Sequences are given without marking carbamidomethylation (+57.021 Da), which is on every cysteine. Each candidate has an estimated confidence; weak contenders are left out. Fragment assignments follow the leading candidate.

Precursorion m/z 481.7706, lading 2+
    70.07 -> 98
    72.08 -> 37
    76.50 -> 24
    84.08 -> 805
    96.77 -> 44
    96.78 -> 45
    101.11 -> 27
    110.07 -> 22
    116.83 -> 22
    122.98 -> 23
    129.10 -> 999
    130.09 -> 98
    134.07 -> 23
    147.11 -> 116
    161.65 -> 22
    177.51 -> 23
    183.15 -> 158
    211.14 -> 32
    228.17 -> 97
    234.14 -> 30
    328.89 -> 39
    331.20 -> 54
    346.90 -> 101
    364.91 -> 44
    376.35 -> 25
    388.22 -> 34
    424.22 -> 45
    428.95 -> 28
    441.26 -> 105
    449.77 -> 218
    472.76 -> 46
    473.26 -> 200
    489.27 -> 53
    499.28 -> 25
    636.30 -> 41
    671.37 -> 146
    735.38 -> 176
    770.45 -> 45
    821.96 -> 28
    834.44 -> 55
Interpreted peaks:
* 129.10 = y1-H2O
* 84.08 = immonium K-NH3
* 449.77 = precursor-CH4SO^2
* 473.26 = precursor-NH3^2
* 735.38 = y7
* 671.37 = y7-CH4SO
* 147.11 = y1
* 70.07 = immonium P
* 130.09 = y1-NH3
* 228.17 = b2
* 834.44 = y8
* 331.20 = y3
* 489.27 = y5
* 472.76 = precursor-H2O^2
* 636.30 = y6
* 72.08 = immonium V
* 388.22 = y4
* 211.14 = b2-NH3
* 234.14 = y2
* 101.11 = a1
Peptide: KVVM[Oxidation]TGPSK 0.99
Elemental formula: C41H75N11O13S | Intensity explained: 79% | Bond coverage: 8 of 8 | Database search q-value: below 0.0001 | Source protein: Glyceraldehyde-3-phosphate dehydrogenase A (gapA, P0A9B4) | Position in protein: 116-124 | Organism: Escherichia coli | Order taken from the database: none

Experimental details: The study covers Escherichia coli and Bacillus subtilis subsp. subtilis 6051-HGW. Cell pellets lysed in SDS/DTT buffer at 95 °C, FASP tryptic digestion; 400-800 ng peptides on C18 precolumn and 50 cm PepMap C18 column, 140 min gradient, Q Exactive Plus, MS1 resolution 70,000, data-dependent MS/MS. Recorded for this sample: strain: K12; material: cells; medium: M9 minimal medium with glucose; treatment: glucose-2-13C labeling; dose: 0% 13C2 glucose (natural abundance). Digested with trypsin. Instrument: Q Exactive Plus; fragmentation: HCD.